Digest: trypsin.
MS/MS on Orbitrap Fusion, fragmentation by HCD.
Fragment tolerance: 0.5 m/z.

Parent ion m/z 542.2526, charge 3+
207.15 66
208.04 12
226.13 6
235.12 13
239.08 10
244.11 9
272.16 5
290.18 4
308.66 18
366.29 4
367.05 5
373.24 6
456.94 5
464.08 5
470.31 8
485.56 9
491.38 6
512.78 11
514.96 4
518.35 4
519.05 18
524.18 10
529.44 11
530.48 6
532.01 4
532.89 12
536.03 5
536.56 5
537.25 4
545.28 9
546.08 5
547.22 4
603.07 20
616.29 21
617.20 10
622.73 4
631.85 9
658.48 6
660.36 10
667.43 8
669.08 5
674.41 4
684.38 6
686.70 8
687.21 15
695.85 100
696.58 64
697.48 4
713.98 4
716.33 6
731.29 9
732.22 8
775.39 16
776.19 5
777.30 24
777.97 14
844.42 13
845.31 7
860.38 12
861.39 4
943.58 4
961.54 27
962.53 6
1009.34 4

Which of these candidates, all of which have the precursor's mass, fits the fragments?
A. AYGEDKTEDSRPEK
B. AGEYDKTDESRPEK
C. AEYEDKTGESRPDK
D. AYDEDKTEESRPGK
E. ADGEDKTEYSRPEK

A
Match counts for b and y ions: 16 for A, 12 for B, 4 for C, 4 for D and 7 for E.

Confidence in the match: 0.99
Peaks accounted for: 207.15 a2; 235.12 b2; 308.66 y5^2; 373.24 y3; 529.44 y4; 545.28 y9^2; 603.07 y10^2; 616.29 y5; 617.20 y5+i; 667.43 y11^2; 695.85 y12^2; 731.29 y6; 777.30 y13^2; 860.38 y7; 861.39 y7+i; 961.54 y8; 962.53 y8+i; 1009.34 b9